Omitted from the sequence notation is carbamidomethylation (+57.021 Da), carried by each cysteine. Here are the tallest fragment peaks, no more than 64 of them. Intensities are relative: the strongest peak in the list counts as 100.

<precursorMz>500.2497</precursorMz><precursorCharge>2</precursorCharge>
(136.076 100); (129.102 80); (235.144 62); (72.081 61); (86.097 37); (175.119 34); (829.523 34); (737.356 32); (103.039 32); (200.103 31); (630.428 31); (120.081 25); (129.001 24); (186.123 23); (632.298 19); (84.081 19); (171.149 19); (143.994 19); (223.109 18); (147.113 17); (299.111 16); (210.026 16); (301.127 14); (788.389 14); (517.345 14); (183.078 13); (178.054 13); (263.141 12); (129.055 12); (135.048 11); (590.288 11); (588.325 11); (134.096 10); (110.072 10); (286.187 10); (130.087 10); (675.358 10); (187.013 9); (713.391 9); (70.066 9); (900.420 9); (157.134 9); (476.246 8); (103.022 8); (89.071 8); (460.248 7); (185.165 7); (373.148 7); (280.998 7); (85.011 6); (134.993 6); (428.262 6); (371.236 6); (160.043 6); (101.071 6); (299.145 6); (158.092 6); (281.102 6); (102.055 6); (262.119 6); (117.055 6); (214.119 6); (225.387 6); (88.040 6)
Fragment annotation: 136.076 -> imm(Y), 129.102 -> y1-18, 235.144 -> a2, 72.081 -> imm(V), 737.356 -> y6, 120.081 -> imm(F), 84.081 -> imm(K-17), 147.113 -> y1, 263.141 -> b2, 590.288 -> y5, 130.087 -> y1-17, 900.420 -> y7, 476.246 -> y4, 101.071 -> imm(Q)
Candidate: VYFNNQSK (99%)
Formula: C45H66N12O14
Theoretical neutral mass: 998.4821 Da
Intensity explained: 41%
Backbone bonds with an ion: 5 of 7
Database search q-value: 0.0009
Measured neutral mass: 998.485 Da

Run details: The study's record names Chlamydomonas reinhardtii and Saccharomyces cerevisiae. The study asks how the ER membrane protein Ema19 affects the fate of mitochondrial precursor proteins that fail to be imported in yeast. Sample conditions: material: cell lysate; medium: full medium with 2% glucose; extract: GFP-Trap co-immunoprecipitation, on-bead tryptic digest. Proteins were digested with trypsin. What were the spectra measured on? Q Exactive HF. Fragment peaks have been charge-reduced to 1+ wherever their charge could be determined.